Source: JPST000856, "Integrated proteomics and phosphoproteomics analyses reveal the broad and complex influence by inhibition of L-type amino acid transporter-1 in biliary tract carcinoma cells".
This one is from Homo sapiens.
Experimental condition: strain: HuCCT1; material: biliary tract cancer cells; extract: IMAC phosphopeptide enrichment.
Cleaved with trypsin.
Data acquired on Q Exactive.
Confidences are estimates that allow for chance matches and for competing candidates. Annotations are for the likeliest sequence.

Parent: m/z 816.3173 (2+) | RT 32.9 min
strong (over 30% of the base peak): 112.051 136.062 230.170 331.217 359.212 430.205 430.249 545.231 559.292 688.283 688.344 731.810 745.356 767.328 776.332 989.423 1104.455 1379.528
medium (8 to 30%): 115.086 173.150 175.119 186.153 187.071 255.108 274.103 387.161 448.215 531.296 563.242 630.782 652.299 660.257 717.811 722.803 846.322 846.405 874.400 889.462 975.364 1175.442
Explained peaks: 359.212 b1+ | 430.249 b2+ | 559.292 b3+ | 745.356 b5+ | 874.400 b6+ | 989.423 b7+ | 1104.455 b8+ | 630.782 b9++ | 274.103 y3-H3PO4+ | 430.205 y4-H3PO4+ | 545.231 y5-H3PO4+ | 660.257 y6-H3PO4+ | 846.322 y8-H3PO4+ | 975.364 y9-H3PO4+ | 1175.442 y11-H3PO4+ | 722.803 b11-H3PO4++ | 331.217 a1+ | 531.296 a3+ | 846.405 a6+ | 767.328 p-H3PO4++ | 187.071 int EG | 387.161 int DDR | 230.170 tag ion
Interpretation: (tmt)-EAEEGEDDRDS(ph)A 99%
Calculated monoisotopic mass: 1630.6199 Da | Error: +0.1 ppm | Bond coverage: 8 of 11 | Protein match: Heterogeneous nuclear ribonucleoproteins C1/C2 (HNRNPC, P07910) | Protein positions: 289-300 | Protein's organism: Homo sapiens | Neutral mass: 1630.620 Da | Cleavage: one end was not made by the enzyme